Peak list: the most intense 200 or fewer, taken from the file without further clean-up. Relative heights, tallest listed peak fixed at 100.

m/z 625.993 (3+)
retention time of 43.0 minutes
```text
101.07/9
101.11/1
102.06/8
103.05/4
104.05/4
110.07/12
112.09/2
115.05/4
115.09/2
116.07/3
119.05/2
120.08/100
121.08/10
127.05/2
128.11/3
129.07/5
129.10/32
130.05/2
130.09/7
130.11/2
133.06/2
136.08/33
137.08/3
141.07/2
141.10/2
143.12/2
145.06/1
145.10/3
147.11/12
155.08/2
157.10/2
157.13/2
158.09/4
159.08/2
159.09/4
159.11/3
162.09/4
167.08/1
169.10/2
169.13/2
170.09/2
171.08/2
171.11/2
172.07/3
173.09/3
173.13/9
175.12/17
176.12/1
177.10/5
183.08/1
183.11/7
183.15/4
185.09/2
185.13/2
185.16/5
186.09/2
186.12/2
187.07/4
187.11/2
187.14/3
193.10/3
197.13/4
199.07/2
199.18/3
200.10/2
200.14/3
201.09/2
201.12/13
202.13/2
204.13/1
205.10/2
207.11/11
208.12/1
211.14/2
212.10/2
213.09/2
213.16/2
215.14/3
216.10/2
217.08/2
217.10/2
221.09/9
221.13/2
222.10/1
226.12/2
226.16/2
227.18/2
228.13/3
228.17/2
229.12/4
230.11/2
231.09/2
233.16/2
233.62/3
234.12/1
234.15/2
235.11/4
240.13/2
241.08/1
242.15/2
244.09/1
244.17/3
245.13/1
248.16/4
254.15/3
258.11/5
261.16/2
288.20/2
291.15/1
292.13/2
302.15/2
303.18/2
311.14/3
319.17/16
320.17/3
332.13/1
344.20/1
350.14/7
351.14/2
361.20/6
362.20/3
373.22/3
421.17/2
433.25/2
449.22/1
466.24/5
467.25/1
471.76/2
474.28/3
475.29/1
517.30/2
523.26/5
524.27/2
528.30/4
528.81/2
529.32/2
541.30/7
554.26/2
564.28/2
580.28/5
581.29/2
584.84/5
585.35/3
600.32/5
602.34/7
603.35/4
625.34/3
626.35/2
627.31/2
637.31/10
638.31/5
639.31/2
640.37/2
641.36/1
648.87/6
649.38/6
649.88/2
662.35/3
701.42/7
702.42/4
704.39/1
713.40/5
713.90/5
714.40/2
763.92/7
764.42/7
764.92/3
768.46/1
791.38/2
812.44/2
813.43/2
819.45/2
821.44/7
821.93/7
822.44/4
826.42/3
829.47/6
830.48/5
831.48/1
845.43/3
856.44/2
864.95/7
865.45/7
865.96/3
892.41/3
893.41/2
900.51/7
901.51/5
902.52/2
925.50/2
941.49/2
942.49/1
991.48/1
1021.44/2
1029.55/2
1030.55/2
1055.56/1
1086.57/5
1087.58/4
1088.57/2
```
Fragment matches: 175.12 y1 +R, 373.22 y3 +PT, 529.32 y4 +R, 471.76 y8²⁺, 528.30 y9²⁺ +L, 584.84 y10²⁺ +L, 648.87 y11²⁺ +Q, 713.40 y12²⁺ +E, 763.92 y13²⁺ +T, 821.44 y14²⁺ +D, 864.95 y15²⁺ +S, 235.11 b2 +FS, 350.14 b3 +D, 158.09 y1-NH3, 826.42 y7-NH3, 704.39 y12-H2O²⁺, 856.44 y15-NH3²⁺, 332.13 b3-H2O, 207.11 a2, 101.07 immonium Q, 102.06 immonium E, 112.09 immonium R-NH3, 120.08 immonium F, 121.08 immonium F isotope, 176.12 y1 isotope, 208.12 a2 isotope, 351.14 b3 isotope, 528.81 y9²⁺ isotope, 585.35 y10²⁺ isotope, 649.38 y11²⁺ isotope, 649.88 y11²⁺ 2nd isotope, 713.90 y12²⁺ isotope, 714.40 y12²⁺ 2nd isotope, 764.42 y13²⁺ isotope, 764.92 y13²⁺ 2nd isotope, 821.93 y14²⁺ isotope, 822.44 y14²⁺ 2nd isotope, 865.45 y15²⁺ isotope, 865.96 y15²⁺ 2nd isotope
Likeliest peptide: FSDTEQLLVNAERPTR (99%)
Mods: none | Chemical formula: C80H130N24O28 | Theoretical neutral mass: 1874.9486 Da | Explained intensity: 34% | Neutral mass: 1874.957 Da | Residues the ladder does not order: V9-E12, P14-T15

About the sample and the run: This sample is of Drosophila melanogaster origin. Ovaries from about 100 w1118 flies lysed in RIPA buffer, Nxf3 immunoprecipitated with an antibody on protein A/G magnetic beads, trypsin-digested on beads, analysed on a Q Exactive HF and searched with SequestHT in Proteome Discoverer 2.2. Conditions of this sample: strain: w1118; material: ovary; genotype: wild type (control); time: 3-5 days old; treatment: Nxf3 immunoprecipitation; extract: anti-Nxf3 immunoprecipitate, on-bead trypsin digest. The digest was prepared with trypsin. Mass spectrometer Q Exactive HF, fragmentation HCD.